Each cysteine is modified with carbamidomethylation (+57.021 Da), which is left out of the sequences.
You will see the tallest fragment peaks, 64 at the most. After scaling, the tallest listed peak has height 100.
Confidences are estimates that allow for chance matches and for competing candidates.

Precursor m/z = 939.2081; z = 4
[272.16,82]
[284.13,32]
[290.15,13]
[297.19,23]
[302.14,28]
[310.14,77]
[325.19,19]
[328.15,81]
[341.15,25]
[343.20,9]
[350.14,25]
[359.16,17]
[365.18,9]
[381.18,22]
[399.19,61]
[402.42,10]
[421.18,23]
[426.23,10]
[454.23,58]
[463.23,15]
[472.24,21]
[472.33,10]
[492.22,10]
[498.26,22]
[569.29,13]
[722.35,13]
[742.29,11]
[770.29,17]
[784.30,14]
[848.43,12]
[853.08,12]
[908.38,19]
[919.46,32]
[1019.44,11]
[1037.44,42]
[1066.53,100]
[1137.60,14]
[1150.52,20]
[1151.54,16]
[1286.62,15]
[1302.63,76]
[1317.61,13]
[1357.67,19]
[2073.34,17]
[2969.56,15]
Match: LGTAEIEDAMADHPAVPETAVIGYPHDIKGEAAFAF
Assignment confidence: 60%
Matched peaks: 1302.63 is y12, 272.16 is b3, 343.20 is b4, 472.24 is b5, 325.19 is b4-H2O, 454.23 is b5-H2O, 284.13 is int. TAE-H2O, 290.15 is int. AAF, 302.14 is int. TAE, 310.14 is int. PET-H2O, 328.15 is int. PET, 350.14 is int. DHP, 359.16 is int. GTAE, 399.19 is int. PETA, 421.18 is int. ADHP, 463.23 is int. PHDI

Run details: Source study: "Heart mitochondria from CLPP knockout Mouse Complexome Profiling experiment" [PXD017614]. Biological source: Mus musculus. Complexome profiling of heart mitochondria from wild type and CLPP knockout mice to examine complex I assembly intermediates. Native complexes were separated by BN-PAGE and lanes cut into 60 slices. Experimental condition: material: heart mitochondria; extract: digitonin, BN-PAGE gel slices. Digestion: trypsin. Mass spectrometer: Q Exactive. Peaks come from MaxQuant's processed lists, in which most multiply charged fragments are given as 1+.